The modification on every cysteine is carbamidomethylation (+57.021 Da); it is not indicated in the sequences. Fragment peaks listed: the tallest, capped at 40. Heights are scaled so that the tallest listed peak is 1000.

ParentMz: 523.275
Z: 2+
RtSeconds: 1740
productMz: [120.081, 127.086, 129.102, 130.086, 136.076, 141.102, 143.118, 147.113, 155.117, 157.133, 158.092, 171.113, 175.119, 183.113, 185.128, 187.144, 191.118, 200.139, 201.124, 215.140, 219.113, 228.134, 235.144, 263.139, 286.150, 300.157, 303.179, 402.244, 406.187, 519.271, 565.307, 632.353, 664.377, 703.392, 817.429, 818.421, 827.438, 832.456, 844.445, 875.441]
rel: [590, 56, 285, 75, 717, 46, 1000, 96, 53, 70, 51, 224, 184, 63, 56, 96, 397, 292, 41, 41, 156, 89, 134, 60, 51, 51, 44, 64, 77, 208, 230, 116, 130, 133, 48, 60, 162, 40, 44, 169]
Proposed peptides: {"GLGDAILCAR": 0.99}
Mods: only the fixed ones
Formula: C43H76N14O14S
Calculated monoisotopic mass: 1044.5386 Da
Explained intensity: 43%
Backbone bonds with an ion: 7 of 9
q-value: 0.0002
Precursor neutral mass: 1044.535 Da
Residues whose order the peaks leave open: G1-L2, C8-A9
Fragment ions: 143.118 a2; 157.133 int(AI-CO); 158.092 y1-NH3; 171.113 b2; 175.119 y1; 185.128 int(AI); 200.139 a3; 228.134 b3; 300.157 int(DAI); 406.187 y3; 519.271 y4; 632.353 y5; 703.392 y6; 818.421 y7; 875.441 y8

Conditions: Digestion: trypsin. Instrument = Q Exactive HF; fragmentation = HCD.